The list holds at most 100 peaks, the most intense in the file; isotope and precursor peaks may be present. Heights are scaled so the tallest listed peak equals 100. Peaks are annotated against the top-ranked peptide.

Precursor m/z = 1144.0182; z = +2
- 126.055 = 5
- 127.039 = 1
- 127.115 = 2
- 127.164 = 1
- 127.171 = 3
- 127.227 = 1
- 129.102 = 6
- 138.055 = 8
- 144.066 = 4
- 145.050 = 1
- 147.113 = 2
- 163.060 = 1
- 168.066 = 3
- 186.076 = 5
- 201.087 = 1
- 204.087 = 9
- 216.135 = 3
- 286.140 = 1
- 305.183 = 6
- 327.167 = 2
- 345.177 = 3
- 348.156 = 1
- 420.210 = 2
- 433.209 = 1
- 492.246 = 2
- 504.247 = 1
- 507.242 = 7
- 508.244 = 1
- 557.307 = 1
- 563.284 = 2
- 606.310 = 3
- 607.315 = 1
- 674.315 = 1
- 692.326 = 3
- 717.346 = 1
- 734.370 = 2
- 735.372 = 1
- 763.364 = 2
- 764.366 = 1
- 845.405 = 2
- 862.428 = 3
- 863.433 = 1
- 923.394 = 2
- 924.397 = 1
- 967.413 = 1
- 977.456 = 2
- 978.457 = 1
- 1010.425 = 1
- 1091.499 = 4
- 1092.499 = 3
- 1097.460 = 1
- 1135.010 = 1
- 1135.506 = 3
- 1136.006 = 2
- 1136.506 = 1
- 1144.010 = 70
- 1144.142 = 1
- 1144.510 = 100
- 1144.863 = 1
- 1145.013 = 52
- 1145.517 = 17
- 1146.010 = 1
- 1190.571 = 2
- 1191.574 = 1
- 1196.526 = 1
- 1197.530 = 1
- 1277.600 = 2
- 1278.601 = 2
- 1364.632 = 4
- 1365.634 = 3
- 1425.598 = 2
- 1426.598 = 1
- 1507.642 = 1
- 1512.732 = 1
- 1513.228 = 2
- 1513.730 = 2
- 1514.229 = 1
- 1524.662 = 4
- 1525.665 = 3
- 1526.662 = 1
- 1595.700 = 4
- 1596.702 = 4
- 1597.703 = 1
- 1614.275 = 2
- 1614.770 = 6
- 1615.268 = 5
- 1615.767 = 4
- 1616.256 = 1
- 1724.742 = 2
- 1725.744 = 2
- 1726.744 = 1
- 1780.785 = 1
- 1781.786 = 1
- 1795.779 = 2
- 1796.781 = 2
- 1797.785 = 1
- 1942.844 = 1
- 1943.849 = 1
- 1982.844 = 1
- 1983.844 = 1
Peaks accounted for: y1 (147.113), y3 (305.183), y4 (420.210), y5 (507.242), y6 (606.310), y7 (734.370), y8 (862.428), y9 (977.456), y10 (1091.499), y11 (1190.571), y12 (1277.600), y13 (1364.632), y14 (1524.662), y15 (1595.700), y16 (1724.742), y17 (1795.779), y18 (1942.844), b2 (216.135), b3 (345.177), b4 (492.246), b5 (563.284), b6 (692.326), b7 (763.364), b8 (923.394), b9 (1010.425), b10 (1097.460), b11 (1196.526), b13 (1425.598), b16 (1780.785), b18 (1982.844), y1-H2O (129.102), y7-NH3 (717.346), y8-NH3 (845.405), y14-NH3 (1507.642), b3-H2O (327.167), b6-H2O (674.315), a7 (735.372), prec-H2O++ (1135.010), prec-NH3++ (1135.506), prec++ (1144.010), internal-AE (201.087), internal-EFA (348.156), y5 M+1 (508.244), y6 M+1 (607.315), b7 M+1 (764.366), y8 M+1 (863.433), b8 M+1 (924.397), y9 M+1 (978.457), y10 M+1 (1092.499), prec-NH3++ M+1 (1136.006), prec-NH3++ M+2 (1136.506), prec++ M+1 (1144.510), prec++ M+2 (1145.013), prec++ M+3 (1145.517), y11 M+1 (1191.574), b11 M+1 (1197.530), y12 M+1 (1278.601), y13 M+1 (1365.634), b13 M+1 (1426.598), y14 M+1 (1525.665), y14 M+2 (1526.662), y15 M+1 (1596.702), y15 M+2 (1597.703), y16 M+1 (1725.744), y16 M+2 (1726.744), b16 M+1 (1781.786), y17 M+1 (1796.781), y17 M+2 (1797.785), y18 M+1 (1943.849), b18 M+1 (1983.844)
Leading candidate: SKEFAEAC[Carbamidomethyl]SSVNDQQVSDGTK
Estimated probability: 99%
Modified residues: carbamidomethylation on C8; Cleavages seen: 18 of 20; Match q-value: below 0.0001; Measured neutral mass: 2286.022 Da

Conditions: Source organism: Bombyx mori. Enzyme used for proteolysis: trypsin. Instrument: Q Exactive HF; fragmentation: HCD.